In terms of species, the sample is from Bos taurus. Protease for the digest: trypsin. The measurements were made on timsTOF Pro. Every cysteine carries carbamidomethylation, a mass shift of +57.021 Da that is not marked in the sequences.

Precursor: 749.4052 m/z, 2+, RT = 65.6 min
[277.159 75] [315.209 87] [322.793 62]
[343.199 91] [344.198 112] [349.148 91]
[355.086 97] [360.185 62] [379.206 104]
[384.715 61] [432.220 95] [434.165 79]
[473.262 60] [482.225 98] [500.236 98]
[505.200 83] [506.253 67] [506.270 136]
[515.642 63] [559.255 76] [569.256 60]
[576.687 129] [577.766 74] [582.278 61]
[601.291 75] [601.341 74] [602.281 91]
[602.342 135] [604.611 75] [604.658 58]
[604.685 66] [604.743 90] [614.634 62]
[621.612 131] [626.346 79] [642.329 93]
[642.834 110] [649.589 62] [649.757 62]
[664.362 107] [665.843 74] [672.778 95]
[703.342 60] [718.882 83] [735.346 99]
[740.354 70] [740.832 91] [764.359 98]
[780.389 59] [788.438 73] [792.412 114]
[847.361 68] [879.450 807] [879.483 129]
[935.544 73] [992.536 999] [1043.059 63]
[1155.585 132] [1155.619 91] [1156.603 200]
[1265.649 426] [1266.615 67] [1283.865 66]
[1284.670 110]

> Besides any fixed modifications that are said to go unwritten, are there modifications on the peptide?
No, there is none to report.

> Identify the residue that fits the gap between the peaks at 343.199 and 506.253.
The match is tyrosine (Y): gap 163.054, residue mass 163.063.

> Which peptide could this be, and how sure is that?
TLQYLSQGDVVFK (fairly high, 90%)

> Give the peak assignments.
- 277.16: y2-NH3+
- 315.21: a3+
- 343.20: b3+
- 506.25: b4+
- 601.34: b5-H2O+
- 642.33: y11++
- 642.83: y11++ 13C
- 664.36: y6+
- 792.41: y7+
- 879.45: y8+
- 992.54: y9+
- 1155.62: y10+
- 1265.65: y11-H2O+
- 1266.62: y11-NH3+

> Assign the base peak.
Ion y9+ is the peak at m/z 992.536: the last 9 residues (LSQGDVVFK), charge 1+.